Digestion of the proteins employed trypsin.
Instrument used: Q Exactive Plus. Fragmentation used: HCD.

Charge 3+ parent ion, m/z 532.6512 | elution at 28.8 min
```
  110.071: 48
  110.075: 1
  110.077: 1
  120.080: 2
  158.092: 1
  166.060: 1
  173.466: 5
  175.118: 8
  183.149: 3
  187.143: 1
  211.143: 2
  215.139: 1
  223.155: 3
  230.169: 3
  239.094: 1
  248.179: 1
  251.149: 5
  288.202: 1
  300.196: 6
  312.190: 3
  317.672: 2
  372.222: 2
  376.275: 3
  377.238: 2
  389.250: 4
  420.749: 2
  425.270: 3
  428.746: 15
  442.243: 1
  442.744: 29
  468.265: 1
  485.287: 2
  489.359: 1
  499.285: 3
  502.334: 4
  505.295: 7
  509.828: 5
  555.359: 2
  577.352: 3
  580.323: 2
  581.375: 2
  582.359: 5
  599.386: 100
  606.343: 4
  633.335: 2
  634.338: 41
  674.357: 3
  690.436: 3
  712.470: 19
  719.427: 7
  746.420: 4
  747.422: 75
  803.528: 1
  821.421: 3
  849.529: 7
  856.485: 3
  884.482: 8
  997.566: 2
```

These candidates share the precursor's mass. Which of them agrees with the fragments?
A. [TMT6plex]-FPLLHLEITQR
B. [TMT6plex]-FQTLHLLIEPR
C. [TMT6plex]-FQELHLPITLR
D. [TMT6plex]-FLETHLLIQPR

Best fit: C

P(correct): 99%
Identified fragments: H immonium at 110.07, F immonium at 120.08, y1-NH3 at 158.09, y1 at 175.12, internal-LP-CO at 183.15, internal-IT-CO at 187.14, internal-LP at 211.14, internal-IT at 215.14, internal-LH-CO at 223.16, tag ion at 230.17, internal-LH at 251.15, y2 at 288.20, y5^2 at 300.20, internal-PIT at 312.19, y3-NH3 at 372.22, b1 at 377.24, y3 at 389.25, y7^2 at 425.27, b5^2 at 442.74, b6^2 at 499.29, y4 at 502.33, b2 at 505.30, y5-H2O at 581.38, y5-NH3 at 582.36, y5 at 599.39, a3 at 606.34, b3 at 634.34, y6 at 712.47, a4 at 719.43, b4 at 747.42, y7 at 849.53, a5 at 856.49, b5 at 884.48, b6 at 997.57